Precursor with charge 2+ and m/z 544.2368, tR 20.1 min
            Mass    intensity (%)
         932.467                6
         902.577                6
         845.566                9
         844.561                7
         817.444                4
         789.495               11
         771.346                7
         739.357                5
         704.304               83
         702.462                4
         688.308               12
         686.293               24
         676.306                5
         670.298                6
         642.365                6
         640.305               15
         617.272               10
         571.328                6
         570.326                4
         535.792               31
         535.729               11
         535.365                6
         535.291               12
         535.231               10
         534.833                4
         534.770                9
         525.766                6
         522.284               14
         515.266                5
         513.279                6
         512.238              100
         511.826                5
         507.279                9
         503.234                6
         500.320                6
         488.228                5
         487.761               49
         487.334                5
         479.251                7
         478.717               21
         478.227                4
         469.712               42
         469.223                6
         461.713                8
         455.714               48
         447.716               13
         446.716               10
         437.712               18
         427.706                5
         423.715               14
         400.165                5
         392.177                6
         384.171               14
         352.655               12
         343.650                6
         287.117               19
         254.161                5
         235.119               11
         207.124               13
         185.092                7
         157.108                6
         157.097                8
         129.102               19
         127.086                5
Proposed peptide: RPM[+15.9949]SESPHM
P(correct): 0.99
Mods: oxidation on M3; Elemental formula: C43H70N14O15S2; Theoretical neutral mass: 1086.4586 Da; Explained intensity: 42%; Bond coverage: 6 of 8; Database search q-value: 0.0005; Source protein: mRNA decay activator protein ZFP36L1 (ZFP36L1, Q07352); Neutral mass: 1086.459 Da; Order taken from the database: R1-P2, M3-S4
Assigned peaks: 254.16 -> b2 | 287.12 -> y2 | 343.65 -> b6-H2O^2+ | 352.66 -> b6^2+ | 384.17 -> y3 | 392.18 -> b7-H2O^2+ | 469.71 -> b8^2+ | 488.23 -> b4 | 512.24 -> precursor-CH4SO^2+ | 535.23 -> precursor-H2O^2+ | 535.73 -> precursor-NH3^2+ | 617.27 -> b5 | 640.31 -> b6-CH4SO | 676.31 -> a6 | 686.29 -> b6-H2O | 704.30 -> b6

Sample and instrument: The sample was taken from Homo sapiens. Sample details: clinical group: metastatic ovarian cancer; extract: HLA class I immunopeptidome. Protease digestion: not performed. These are HCD spectra acquired on Orbitrap Eclipse.